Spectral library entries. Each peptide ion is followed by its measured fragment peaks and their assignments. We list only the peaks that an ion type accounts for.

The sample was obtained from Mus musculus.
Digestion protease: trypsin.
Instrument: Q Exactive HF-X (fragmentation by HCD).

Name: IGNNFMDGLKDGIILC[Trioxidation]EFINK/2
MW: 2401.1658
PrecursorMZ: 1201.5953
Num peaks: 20
120.0815 7 immonium F
129.1023 16 y1-H2O
147.1133 11 y1
244.1312 12 y2-NH3
261.1562 100 y2
374.2404 40 y3
521.3079 66 y4
650.3566 17 y5
792.3408 12 b7
801.3471 24 y6
914.4415 15 y7
945.4074 6 b9-NH3
1027.5134 9 y8
1090.5350 7 b10
1205.5690 8 b11
1375.6676 16 b13
1440.7375 8 y12
1488.7643 7 b14
1601.8446 11 b15
1610.8472 8 y14
Probability: 90%

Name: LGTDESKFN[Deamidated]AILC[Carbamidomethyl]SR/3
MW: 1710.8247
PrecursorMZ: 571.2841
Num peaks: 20
102.0556 24 immonium E
120.0811 93 immonium F
133.0433 70 immonium C(cam)
143.1183 30 a2
171.1134 48 b2
175.1193 43 y1
244.1653 30 a3
422.1840 49 y3
535.2655 80 y4
598.8118 21 y10^2
648.3526 42 y5
663.3359 20 y11^2
719.3887 100 y6
720.8483 28 y12^2
771.3666 22 y13^2
790.8745 21 y14-H2O^2
791.3757 26 y14-NH3^2
799.8785 74 y14^2
834.4130 56 y7
981.4794 47 y8
Probability: 99%

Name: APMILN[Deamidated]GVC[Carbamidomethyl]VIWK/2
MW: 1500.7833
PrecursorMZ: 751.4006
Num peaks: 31
104.0534 67 immonium M
129.1027 58 y1-H2O
130.0862 18 y1-NH3
133.0433 13 immonium C(cam)
141.1026 39 a2
147.1133 26 y1
159.0917 23 immonium W
169.0974 54 b2
201.1053 20 internal-PM-CO
217.1362 20 internal-MI-CO
229.0992 38 internal-PM
245.1317 17 internal-MI
282.1274 15 b3-H2O
300.1378 83 b3
333.1931 38 y2
342.1838 39 internal-PMI
385.2272 53 a4
413.2228 61 b4
446.2734 19 y3
455.2691 16 internal-PMIL
498.3105 19 a5
526.3073 18 b5
641.3369 8 b6
715.8815 13 y12^2
861.4700 28 y7
959.4705 8 y8-NH3
976.4933 94 y8
1056.5204 13 b10
1089.5775 100 y9
1202.6526 37 y10
1333.6898 15 y11
Probability: 95%